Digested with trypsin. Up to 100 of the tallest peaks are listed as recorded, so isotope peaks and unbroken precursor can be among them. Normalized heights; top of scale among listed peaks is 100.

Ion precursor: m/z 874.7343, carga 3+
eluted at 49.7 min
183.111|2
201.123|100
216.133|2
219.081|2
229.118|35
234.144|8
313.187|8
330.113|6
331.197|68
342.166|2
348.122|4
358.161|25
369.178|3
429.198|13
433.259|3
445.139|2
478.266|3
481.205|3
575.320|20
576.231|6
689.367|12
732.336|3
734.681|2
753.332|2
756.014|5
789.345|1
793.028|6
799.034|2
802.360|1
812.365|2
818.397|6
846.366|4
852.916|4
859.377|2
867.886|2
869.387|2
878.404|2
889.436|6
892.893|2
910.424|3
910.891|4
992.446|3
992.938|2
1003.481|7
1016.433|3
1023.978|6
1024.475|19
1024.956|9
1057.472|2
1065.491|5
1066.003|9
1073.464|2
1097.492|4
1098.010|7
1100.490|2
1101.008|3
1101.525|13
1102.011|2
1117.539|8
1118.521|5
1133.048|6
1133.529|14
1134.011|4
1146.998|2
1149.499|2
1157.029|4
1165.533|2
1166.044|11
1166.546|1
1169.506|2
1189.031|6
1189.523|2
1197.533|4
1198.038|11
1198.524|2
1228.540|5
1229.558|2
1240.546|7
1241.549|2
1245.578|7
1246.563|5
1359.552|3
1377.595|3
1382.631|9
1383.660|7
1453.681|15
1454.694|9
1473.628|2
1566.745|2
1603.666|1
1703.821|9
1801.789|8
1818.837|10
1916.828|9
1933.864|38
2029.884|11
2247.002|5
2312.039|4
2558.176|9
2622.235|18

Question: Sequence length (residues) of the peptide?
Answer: The peptide is 23 residues long.

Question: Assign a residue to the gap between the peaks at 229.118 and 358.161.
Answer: Difference 129.043, in line with glutamate (E) (residue mass 129.043).

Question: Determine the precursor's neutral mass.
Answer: 2621.181 Da. Working: subtract the proton mass 1.00728 from the m/z, then multiply by 3.

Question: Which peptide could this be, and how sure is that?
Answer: {"DIEAM[Oxidation]IDDHIAHQNNAENPFPSK": 0.99}

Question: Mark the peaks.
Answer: 201.12 a2 | 331.20 y3 | 1933.86 b17 | 229.12 b2 | 358.16 b3 | 575.32 y5 | 1453.68 y13 | 429.20 b4 | 689.37 y6 | 2029.88 b18-H2O | 1818.84 y16 | 1916.83 b17-NH3 | 1703.82 y15 | 1454.69 y13+i | 1382.63 y12 | 234.14 y2 | 313.19 y3-H2O | 1117.54 y10 | 1801.79 y16-NH3 | 1245.58 y11 | 1003.48 y9 | 1240.55 b11 | 1189.03 y21-NH3²⁺ | 818.40 y7 | 1023.98 y18²⁺ | 576.23 b5 | 889.44 y8 | 330.11 internal-EAM[Oxidation]-H2O | 1228.54 y11-NH3 | 2247.00 y20-H2O | 1097.49 y19²⁺ | 348.12 internal-EAM[Oxidation] | 1197.53 y21²⁺ | 478.27 y4 | 1377.60 b12 | 481.21 internal-IDDH | 219.08 internal-AM[Oxidation] | 1165.53 y21-CH4SO²⁺ | 1566.75 y14 | 1189.52 y21-NH3²⁺+i | 1169.51 b10 | 1100.49 y10-NH3 | 216.13 y2-H2O | 1241.55 b11+i | 753.33 b13²⁺

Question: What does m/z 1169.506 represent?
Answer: At m/z 1169.506 the ion is b10, which denotes the first 10 residues (DIEAMIDDHI), charge 1+.

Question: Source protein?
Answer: IMP-specific 5'-nucleotidase 1 (SMACR_05391, A0A8S8ZNF0), residues 68 to 90.

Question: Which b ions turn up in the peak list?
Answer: b2, b3, b4, b5, b10, b11, b12, b13 and b17.

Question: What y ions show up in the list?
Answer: y2, y3, y4, y5, y6, y7, y8, y9, y10, y11, y12, y13, y14, y15, y16, y18, y19 and y21.